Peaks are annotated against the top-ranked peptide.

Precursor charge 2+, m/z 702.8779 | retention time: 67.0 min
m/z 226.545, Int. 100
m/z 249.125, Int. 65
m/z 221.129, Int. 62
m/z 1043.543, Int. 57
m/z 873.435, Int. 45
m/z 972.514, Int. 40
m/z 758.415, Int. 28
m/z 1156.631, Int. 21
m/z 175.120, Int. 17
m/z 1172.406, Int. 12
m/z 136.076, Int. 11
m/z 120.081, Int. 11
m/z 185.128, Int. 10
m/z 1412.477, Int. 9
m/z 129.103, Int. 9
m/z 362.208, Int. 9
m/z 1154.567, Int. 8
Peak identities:
y1+: 175.120
y6+: 758.415
y7+: 873.435
y8+: 972.514
y9+: 1043.543
y10+: 1156.631
b2+: 249.125
b3+: 362.208
a2+: 221.129
int(IA): 185.128
immonium F: 120.081
Shortlist: {"TFIAVDVNQEIR": 0.99}
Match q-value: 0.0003
Precursor neutral mass: 1403.741 Da
Residues the ladder does not order: T1-F2, V7-I11

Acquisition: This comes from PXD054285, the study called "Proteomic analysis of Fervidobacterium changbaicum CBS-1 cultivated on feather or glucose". The sample is from Fervidobacterium changbaicum. Recorded for this sample: strain: CBS-1; genome: CP026721. The proteins underwent trypsin digestion. These spectra were measured on Orbitrap Exploris 480.